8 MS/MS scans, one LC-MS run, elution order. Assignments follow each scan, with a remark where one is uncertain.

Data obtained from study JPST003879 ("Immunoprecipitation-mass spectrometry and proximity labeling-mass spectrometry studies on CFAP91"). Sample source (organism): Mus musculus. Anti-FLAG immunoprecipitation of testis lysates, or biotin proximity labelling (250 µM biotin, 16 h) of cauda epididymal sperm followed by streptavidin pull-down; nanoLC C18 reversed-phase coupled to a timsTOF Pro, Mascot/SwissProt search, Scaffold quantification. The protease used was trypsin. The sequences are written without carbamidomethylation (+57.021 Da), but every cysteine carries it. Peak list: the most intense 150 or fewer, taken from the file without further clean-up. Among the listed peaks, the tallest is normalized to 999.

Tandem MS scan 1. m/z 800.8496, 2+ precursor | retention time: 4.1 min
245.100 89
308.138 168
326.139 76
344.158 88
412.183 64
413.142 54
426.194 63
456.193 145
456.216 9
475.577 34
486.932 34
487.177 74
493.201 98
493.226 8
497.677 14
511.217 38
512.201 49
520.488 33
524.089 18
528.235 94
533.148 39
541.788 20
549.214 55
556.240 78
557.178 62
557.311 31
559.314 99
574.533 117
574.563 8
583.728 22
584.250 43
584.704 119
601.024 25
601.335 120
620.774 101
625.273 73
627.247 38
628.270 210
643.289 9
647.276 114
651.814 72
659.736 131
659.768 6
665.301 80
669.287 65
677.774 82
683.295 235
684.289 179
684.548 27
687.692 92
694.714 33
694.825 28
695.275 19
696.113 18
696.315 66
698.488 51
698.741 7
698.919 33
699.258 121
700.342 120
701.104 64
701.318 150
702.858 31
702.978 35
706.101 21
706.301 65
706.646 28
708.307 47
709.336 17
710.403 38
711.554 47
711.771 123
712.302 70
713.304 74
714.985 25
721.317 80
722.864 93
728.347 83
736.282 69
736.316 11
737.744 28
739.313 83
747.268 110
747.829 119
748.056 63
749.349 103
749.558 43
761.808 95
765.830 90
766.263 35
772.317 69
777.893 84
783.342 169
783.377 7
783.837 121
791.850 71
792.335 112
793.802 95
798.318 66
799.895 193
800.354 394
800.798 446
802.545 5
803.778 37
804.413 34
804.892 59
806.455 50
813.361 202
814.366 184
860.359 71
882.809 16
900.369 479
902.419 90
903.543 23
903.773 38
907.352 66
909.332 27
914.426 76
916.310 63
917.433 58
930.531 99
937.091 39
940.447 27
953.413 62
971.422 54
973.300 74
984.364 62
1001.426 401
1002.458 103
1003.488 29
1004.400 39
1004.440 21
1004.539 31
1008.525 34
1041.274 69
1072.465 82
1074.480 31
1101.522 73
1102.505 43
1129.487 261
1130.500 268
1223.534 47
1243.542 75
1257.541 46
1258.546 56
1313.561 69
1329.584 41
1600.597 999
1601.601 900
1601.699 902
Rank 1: ANSAQGATSTSCNFGK 0.99
Annotated peaks:
326.139: b4-H2O
344.158: b4
511.217: b6-H2O
512.201: b6-NH3
556.240: y11-H2O 2+
625.273: y5
684.289: b8-NH3
695.275: y6-NH3
701.318: b8
708.307: y14 2+
712.302: y6
791.850: precursor-H2O 2+
792.335: precursor-NH3 2+
813.361: y7
814.366: y7 iso1
900.369: y8
1001.426: y9
1072.465: y10
1129.487: y11
1130.500: y11 iso1
1257.541: y12
1258.546: y12 iso1

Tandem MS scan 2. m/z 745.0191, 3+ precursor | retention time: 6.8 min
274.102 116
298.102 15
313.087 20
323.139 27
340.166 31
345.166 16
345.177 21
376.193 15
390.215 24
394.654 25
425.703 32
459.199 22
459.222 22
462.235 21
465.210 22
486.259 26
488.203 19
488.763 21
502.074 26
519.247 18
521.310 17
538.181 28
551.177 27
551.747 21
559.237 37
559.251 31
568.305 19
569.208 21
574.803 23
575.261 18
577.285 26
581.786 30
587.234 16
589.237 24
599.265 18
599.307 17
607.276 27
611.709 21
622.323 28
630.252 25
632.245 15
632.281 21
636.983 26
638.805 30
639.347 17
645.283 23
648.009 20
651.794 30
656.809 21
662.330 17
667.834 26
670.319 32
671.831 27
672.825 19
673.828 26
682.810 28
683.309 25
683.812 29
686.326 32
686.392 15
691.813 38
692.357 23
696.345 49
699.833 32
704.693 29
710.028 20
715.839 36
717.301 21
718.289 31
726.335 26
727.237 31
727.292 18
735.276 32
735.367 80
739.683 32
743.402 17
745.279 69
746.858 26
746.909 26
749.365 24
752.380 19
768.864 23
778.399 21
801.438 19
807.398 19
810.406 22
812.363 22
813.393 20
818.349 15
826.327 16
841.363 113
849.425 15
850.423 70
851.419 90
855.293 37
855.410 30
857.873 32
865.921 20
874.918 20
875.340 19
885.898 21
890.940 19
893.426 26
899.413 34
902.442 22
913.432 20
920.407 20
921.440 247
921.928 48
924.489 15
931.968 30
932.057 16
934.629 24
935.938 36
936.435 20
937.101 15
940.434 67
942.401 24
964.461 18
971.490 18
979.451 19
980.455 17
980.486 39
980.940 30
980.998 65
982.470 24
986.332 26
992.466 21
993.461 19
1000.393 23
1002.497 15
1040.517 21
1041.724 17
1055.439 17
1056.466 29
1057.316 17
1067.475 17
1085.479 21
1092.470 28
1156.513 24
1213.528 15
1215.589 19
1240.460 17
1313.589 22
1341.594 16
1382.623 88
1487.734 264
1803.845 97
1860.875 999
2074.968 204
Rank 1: SADVGGEEPKDQVATSESELGK 0.90
Annotated peaks:
274.102: b3
425.703: y8 2+
568.305: internal-PKDQV
574.803: y11 2+
607.276: b12 2+
639.347: internal-PKDQVA
656.809: b13 2+
662.330: y6
683.812: b14-NH3 2+
696.345: y13 2+
727.292: b8-H2O
749.365: y7
850.423: y8
885.898: b18-NH3 2+
893.426: y17-H2O 2+
902.442: y17 2+
921.440: y9
921.928: y18-H2O 2+
971.490: y19-H2O 2+
980.486: y19 2+
1002.497: y10-H2O
1067.475: b11-H2O
1085.479: b11
1213.528: b12
1803.845: y17
1860.875: y18
2074.968: y20

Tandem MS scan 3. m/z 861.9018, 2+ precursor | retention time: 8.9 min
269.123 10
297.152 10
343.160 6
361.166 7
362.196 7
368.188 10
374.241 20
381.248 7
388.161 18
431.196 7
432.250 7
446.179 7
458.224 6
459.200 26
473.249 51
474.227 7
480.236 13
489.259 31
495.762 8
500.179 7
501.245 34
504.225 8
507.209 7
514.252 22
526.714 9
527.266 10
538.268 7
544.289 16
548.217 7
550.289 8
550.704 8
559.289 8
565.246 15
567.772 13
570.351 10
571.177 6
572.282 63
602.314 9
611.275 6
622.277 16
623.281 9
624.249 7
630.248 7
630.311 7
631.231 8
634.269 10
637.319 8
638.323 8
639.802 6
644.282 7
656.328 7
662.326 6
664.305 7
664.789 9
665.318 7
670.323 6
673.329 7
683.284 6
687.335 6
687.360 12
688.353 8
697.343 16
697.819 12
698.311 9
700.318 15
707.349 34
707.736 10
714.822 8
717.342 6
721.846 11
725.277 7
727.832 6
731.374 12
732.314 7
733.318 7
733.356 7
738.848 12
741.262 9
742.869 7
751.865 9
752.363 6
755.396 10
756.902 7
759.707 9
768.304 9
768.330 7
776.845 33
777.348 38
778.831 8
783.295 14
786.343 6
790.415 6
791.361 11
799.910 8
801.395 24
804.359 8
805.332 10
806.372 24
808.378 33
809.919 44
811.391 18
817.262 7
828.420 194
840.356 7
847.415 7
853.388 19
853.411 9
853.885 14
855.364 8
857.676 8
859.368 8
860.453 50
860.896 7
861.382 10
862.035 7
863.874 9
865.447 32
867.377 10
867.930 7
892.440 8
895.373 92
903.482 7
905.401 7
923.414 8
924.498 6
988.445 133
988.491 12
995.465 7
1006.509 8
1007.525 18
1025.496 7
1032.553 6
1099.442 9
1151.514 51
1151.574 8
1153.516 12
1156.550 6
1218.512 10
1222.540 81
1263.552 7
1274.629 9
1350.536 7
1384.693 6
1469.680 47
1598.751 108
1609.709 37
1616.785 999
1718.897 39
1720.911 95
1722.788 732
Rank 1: IGCGIAYCPNQDNLK 0.99
Annotated peaks:
343.160: internal-DNL
374.241: y3
388.161: b4
473.249: a5
489.259: y4
501.245: b5
544.289: a6
572.282: b6
717.342: b7-H2O
731.374: y6
768.330: y13-NH3 2+
776.845: y13 2+
777.348: y13 2+ iso1
811.391: y7-NH3
828.420: y7
853.388: precursor-NH3 2+
853.885: precursor-NH3 2+ iso1
867.377: a8
895.373: b8
988.445: y8
1151.514: y9
1222.540: y10
1609.709: y14
1722.788: precursor

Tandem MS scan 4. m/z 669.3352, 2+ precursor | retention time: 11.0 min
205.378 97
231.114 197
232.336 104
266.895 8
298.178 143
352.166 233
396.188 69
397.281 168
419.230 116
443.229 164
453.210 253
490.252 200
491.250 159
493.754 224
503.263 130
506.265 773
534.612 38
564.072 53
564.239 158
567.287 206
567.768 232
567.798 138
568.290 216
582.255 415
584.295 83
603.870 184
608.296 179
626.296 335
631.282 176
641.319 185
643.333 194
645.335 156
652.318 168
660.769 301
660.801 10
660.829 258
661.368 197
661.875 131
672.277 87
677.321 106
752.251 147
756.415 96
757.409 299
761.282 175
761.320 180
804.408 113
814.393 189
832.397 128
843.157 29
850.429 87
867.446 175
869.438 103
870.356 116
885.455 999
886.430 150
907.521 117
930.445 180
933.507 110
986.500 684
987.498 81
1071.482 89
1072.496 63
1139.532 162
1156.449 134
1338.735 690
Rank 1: GFFTEIHPYAR 0.99
Annotated peaks:
352.166: b3
396.188: internal-FFT
443.229: y7 2+
453.210: b4
491.250: internal-FTEI
493.754: y8 2+
506.265: y4
564.239: b5-H2O
567.287: y9 2+
582.255: b5
626.296: y5-NH3
643.333: y5
660.829: precursor-NH3 2+
677.321: b6-H2O
756.415: y6
814.393: b7-H2O
832.397: b7
867.446: y7-H2O
885.455: y7
986.500: y8
987.498: y8 iso1

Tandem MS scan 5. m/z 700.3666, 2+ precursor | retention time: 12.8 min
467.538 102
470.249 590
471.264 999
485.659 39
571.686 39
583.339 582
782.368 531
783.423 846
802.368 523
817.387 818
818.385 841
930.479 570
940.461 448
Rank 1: IDQILAAHPYMK 0.60
Annotated peaks:
471.264: b9-H2O 2+
583.339: b5
817.387: y7
818.385: y7 iso1
930.479: y8

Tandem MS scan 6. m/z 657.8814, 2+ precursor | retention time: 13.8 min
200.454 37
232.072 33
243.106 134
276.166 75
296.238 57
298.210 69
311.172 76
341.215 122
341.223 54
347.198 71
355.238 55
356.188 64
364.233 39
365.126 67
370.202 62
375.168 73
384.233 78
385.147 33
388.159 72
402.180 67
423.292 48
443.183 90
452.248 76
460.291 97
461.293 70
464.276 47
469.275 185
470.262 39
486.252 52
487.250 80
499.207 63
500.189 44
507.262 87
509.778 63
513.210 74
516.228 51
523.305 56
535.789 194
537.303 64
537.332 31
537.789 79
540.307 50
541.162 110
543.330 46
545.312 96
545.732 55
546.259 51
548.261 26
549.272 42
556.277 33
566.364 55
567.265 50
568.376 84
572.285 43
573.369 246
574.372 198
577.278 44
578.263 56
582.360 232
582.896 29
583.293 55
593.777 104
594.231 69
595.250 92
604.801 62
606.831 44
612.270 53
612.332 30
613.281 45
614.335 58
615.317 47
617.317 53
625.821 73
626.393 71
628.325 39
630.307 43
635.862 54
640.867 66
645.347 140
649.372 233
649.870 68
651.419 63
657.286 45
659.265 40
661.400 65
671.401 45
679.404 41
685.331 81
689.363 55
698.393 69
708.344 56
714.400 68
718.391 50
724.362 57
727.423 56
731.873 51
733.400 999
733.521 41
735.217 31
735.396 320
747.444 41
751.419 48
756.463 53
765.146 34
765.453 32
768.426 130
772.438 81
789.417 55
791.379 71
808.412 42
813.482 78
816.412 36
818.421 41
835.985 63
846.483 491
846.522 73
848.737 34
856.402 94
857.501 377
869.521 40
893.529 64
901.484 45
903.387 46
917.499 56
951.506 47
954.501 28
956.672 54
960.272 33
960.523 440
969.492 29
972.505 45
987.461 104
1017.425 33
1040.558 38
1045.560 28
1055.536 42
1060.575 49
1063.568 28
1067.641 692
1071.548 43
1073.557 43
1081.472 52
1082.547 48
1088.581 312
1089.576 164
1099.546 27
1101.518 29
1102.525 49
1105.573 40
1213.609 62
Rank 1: LLQNLCLLATR 0.99
Annotated peaks:
276.166: y2
298.210: internal-LLA
347.198: y3
355.238: b3
452.248: b4-NH3
460.291: y4
469.275: b4
535.789: y9-H2O 2+
573.369: y5
582.360: b5
649.372: precursor-NH3 2+
649.870: precursor-NH3 2+ iso1
733.400: y6
846.483: y7
960.523: y8
1071.548: y9-NH3
1088.581: y9
1089.576: y9 iso1

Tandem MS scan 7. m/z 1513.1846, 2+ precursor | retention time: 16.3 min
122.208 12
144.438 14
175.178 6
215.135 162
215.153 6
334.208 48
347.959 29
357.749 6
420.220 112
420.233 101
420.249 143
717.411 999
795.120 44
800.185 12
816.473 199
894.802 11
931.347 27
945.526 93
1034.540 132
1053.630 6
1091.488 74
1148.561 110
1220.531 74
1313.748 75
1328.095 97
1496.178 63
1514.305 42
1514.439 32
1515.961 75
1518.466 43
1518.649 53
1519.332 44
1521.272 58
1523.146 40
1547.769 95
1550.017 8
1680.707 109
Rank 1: ELQSEDFELEEEAESLDSEVPTVSVSK 0.90
Annotated peaks:
215.135: a2
420.249: y4
717.411: y7
816.473: y8
945.526: y9
1091.488: b9
1220.531: b10
1328.095: y24 2+
1547.769: y15

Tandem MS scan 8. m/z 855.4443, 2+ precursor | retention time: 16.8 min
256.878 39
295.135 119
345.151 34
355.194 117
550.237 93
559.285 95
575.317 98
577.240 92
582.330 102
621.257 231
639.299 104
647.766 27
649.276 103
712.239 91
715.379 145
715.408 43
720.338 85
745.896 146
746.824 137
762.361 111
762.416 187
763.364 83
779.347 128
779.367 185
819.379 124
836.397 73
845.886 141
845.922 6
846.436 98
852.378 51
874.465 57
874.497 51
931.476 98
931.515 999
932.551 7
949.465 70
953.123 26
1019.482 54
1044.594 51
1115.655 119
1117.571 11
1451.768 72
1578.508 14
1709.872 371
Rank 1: GYTSWAIGLSVTDLAR 0.90
Annotated peaks:
575.317: y5
577.240: b5-H2O
779.367: b7
836.397: b8
846.436: precursor-H2O 2+
874.497: y8
931.476: b9-H2O
931.515: y9
949.465: b9
1044.594: y10
1115.655: y11
1117.571: b11-H2O
1709.872: precursor